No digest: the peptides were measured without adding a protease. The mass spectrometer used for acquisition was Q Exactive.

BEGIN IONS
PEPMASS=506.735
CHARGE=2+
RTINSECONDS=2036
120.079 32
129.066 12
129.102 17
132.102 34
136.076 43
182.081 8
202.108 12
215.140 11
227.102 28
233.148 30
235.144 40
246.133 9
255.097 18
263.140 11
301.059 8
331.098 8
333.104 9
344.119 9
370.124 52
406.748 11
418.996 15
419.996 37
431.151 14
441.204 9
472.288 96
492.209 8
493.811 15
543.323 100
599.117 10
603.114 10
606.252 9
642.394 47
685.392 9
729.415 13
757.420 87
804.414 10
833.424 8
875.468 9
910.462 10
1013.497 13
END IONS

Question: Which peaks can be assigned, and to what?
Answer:
y(1)+: 132.102
imm. Y: 136.076
y(2)-H2O+: 215.140
y(2)+: 233.148
a(2)+: 235.144
b(2)+: 263.140
internal DNN: 344.119
internal DNNS: 431.151
b(4)+: 492.209
b(5)+: 606.252

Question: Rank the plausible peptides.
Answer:
1) VYDNNSSTL (0.99)

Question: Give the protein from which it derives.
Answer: Serine/threonine/tyrosine-interacting-like protein 1 (STYXL1, Q9Y6J8), residues 76 to 84.

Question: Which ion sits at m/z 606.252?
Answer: Identity of m/z 606.252: b(5)+ - the first 5 residues (VYDNN), charge 1+.

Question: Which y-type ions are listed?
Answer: y1 and y2.